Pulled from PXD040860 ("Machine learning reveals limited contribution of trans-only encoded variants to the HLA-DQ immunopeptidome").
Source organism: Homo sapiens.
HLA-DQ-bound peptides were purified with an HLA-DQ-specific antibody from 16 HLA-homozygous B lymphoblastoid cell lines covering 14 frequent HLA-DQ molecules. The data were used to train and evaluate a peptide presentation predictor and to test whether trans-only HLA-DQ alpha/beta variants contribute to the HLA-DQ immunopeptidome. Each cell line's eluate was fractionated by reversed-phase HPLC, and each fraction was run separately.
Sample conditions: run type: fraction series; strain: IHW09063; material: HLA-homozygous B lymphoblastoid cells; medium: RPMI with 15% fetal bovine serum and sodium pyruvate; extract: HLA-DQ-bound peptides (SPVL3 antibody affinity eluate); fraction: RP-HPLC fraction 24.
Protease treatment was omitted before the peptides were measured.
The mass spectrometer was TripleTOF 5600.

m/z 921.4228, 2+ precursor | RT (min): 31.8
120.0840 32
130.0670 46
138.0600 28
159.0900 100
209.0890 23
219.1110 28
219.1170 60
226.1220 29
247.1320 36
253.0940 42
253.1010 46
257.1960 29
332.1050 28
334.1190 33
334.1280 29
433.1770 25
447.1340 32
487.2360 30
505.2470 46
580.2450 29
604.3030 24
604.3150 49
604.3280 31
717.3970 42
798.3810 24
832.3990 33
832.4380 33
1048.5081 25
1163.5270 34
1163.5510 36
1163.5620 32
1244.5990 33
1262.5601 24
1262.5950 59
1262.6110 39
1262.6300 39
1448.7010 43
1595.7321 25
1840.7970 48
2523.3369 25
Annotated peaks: 120.0840 a1; 159.0900 Imm-W; 247.1320 y2; 334.1280 internal-WM(+15.99); 487.2360 b4-H2O; 505.2470 b4; 580.2450 y4; 604.3030 b5; 717.3970 b6; 798.3810 b13²⁺; 832.4380 b7; 1048.5081 b9; 1163.5270 b10; 1244.5990 b11-H2O; 1262.5950 b11; 1448.7010 b12; 1595.7321 b13
Proposed peptide: FDKNVLDSEDVWM(+15.99)VE
ID confidence: almost certain
Chemical formula: C81H120N18O29S; Calculated mass: 1840.8189 Da; Intensity explained: 44%; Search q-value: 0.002; Protein: Protein disulfide-isomerase A6 (PDIA6, Q15084); Location: 170-184; Protein's organism: Homo sapiens; Measured neutral mass: 1840.831 Da; Residues whose order the peaks leave open: F1-N4, S8-E9, V14-E15